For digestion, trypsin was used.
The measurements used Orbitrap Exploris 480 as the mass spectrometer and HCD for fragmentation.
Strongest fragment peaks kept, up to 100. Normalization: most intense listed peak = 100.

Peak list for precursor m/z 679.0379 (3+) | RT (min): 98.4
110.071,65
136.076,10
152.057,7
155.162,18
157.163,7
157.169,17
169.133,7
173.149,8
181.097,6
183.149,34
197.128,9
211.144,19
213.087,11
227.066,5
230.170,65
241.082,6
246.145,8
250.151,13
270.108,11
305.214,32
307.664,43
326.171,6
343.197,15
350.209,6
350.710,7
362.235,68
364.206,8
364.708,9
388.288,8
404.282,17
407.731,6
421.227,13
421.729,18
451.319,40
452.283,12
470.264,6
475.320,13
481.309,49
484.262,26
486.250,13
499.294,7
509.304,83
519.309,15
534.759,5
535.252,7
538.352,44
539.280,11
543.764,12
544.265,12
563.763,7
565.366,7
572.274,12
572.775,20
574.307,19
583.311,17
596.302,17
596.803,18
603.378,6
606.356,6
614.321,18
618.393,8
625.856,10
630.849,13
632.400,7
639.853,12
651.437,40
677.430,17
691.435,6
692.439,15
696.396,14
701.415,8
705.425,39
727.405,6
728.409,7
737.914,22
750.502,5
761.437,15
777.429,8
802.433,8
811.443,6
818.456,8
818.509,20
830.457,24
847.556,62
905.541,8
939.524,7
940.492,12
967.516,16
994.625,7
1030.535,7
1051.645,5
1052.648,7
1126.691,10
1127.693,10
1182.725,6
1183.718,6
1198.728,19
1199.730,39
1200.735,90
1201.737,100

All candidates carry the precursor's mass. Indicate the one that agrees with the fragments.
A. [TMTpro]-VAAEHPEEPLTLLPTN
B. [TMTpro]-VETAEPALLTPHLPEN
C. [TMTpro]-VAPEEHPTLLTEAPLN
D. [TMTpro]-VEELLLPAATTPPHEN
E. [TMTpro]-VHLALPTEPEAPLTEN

Option: C; peptide: [TMTpro]-VAPEEHPTLLTEAPLN.

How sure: 99%
Peak identities: imm(H) at 110.071, y2+ at 246.145, intact tag at 305.214, y3-NH3+ at 326.171, y3+ at 343.197, b1+ at 404.282, b2+ at 475.320, b6++ at 484.262, b8-H2O++ at 574.307, b8++ at 583.311, b9-H2O++ at 630.849, b9++ at 639.853, b10++ at 696.396, b4+ at 701.415, b11-H2O++ at 737.914, b12-H2O++ at 802.433, b12++ at 811.443, b5+ at 830.457, a6+ at 939.524, b6+ at 967.516